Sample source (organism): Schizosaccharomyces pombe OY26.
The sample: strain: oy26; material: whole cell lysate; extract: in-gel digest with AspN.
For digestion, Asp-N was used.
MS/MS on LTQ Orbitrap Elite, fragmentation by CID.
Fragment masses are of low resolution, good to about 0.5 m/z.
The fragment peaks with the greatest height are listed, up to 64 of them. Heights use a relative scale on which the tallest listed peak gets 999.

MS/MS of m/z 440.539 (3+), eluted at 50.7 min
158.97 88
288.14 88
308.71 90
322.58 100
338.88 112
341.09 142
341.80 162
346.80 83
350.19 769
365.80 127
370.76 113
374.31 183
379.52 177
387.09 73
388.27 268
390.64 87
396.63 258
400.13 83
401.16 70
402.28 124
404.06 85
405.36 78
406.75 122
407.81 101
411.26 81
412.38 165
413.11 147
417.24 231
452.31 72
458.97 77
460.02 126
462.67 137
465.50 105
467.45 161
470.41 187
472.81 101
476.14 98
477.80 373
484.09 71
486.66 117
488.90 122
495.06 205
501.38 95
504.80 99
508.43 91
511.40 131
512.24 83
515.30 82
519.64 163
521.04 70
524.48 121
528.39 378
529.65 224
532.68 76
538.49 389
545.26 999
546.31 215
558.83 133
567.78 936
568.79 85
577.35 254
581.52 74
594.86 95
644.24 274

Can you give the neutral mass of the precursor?
The m/z less the proton mass (1.00728), all multiplied by 3, is 1318.595 Da.

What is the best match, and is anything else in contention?
DERNEMQERL, probability 0.99

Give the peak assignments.
288.14 -> y2, 417.24 -> y3, 545.26 -> y4, 338.88 -> y5(2+), 538.49 -> y8(2+), 515.30 -> b4, 644.24 -> b5, 322.58 -> b5(2+), 388.27 -> b6(2+), 452.31 -> b7(2+), 594.86 -> b9(2+), 546.31 -> y4 M+1

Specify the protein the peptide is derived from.
Glucosidase 2 subunit beta (gtb1, Q9USH8), residues 218 to 227.